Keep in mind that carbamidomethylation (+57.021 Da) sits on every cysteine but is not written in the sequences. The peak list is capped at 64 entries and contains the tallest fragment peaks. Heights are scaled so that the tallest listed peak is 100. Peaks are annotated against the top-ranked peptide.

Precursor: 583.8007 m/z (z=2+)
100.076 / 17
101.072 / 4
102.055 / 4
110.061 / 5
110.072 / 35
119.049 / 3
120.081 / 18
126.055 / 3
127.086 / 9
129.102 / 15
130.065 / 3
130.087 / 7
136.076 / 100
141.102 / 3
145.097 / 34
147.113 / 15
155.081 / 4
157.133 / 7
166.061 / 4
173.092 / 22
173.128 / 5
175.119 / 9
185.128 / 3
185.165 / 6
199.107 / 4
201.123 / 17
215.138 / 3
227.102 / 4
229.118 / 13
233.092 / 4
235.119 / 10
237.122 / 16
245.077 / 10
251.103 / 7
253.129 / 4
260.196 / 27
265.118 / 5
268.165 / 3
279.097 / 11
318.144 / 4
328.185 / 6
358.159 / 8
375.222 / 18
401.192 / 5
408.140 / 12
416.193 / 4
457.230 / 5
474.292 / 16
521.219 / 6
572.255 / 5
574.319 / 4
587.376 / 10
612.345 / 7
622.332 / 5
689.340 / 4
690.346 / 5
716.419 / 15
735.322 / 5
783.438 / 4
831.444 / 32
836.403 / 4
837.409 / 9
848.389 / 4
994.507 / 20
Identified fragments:
| m/z | ion |
|---|---|
| 147.113 | y1 |
| 260.196 | y2 |
| 375.222 | y3 |
| 474.292 | y4 |
| 587.376 | y5 |
| 716.419 | y6 |
| 831.444 | y7 |
| 994.507 | y8 |
| 173.092 | b2 |
| 129.102 | y1-H2O |
| 130.087 | y1-NH3 |
| 155.081 | b2-H2O |
| 318.144 | b3-H2O |
| 145.097 | a2 |
| 201.123 | internal DL-CO |
| 229.118 | internal DL |
| 237.122 | internal TY-CO |
| 245.077 | internal DE |
| 251.103 | internal YD-CO |
| 265.118 | internal TY |
| 279.097 | internal YD |
| 328.185 | internal IVD |
| 358.159 | internal DEI |
| 408.140 | internal YDE |
| 457.230 | internal DEIV |
| 102.055 | immonium E |
| 136.076 | immonium Y |
Putative peptide: ATYDEIVDLK
Certainty: 0.99
Lower-ranked matches: none close
Modified residues: none; Chemical formula: C52H83N11O19; Mass error: +0.2 ppm; Backbone bonds with an ion: 8 of 9; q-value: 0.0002; Precursor neutral mass: 1165.587 Da

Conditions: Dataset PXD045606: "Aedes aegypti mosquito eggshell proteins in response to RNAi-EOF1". Source species: Aedes aegypti aegypti. Recorded for this sample: material: eggshell from mature ovarian follicles; extract: 6 M guanidine hydrochloride extraction, gel band; time: 4 days after blood meal. Proteins were digested with trypsin. Spectra were acquired on Q Exactive Plus.